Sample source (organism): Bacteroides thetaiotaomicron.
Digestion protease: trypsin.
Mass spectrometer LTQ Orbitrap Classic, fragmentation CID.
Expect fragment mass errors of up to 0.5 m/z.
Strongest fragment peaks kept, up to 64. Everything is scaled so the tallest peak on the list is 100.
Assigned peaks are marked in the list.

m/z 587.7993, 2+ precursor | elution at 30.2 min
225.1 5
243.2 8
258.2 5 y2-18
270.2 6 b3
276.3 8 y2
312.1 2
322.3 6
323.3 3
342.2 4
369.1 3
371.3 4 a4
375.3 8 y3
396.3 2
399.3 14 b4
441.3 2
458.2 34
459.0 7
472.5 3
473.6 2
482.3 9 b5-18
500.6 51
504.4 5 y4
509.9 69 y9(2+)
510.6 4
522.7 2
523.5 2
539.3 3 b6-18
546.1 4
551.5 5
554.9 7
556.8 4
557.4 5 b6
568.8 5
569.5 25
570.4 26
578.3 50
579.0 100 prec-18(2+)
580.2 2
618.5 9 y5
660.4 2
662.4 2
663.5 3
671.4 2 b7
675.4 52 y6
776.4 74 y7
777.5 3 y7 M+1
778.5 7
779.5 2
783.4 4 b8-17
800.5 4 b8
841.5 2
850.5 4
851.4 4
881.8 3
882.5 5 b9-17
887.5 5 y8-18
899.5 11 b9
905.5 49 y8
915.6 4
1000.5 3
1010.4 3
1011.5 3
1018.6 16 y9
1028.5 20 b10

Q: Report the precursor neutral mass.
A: 1173.584 Da = 2 × (m/z − 1.00728).

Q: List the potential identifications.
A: GVLETGNEVEK
Match confidence: near certain
Other candidates: none

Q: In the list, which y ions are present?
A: y2, y3, y4, y5, y6, y7, y8 and y9.

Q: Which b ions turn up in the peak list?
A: b3, b4, b6, b7, b8, b9 and b10.

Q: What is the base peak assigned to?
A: The ion at m/z 579.0 is prec-18(2+), corresponding to the whole peptide after loss of water.